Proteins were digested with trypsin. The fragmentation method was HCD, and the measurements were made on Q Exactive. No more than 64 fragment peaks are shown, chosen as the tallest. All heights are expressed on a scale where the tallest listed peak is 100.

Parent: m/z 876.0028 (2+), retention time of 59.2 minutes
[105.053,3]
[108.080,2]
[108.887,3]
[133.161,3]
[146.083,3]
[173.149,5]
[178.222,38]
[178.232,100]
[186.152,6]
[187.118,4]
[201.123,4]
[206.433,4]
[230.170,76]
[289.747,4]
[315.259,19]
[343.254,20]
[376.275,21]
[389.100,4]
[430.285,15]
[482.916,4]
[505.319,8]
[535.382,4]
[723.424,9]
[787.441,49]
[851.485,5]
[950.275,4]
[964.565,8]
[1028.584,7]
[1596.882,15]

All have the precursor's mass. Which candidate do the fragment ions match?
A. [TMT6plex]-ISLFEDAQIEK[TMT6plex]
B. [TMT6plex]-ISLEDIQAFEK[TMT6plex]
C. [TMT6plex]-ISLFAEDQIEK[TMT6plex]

B - [TMT6plex]-ISLEDIQAFEK[TMT6plex]. Matching the b and y ions to the spectrum gives 4 for A, 9 for B and 4 for C.

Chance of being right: 99%
Peak annotations: cleaved tag 230.17; b5 787.44; y1 376.28; b1 343.25; a1 315.26; b2 430.29; y4 723.42; y6 964.57; y2 505.32; b7 1028.58; y5 851.49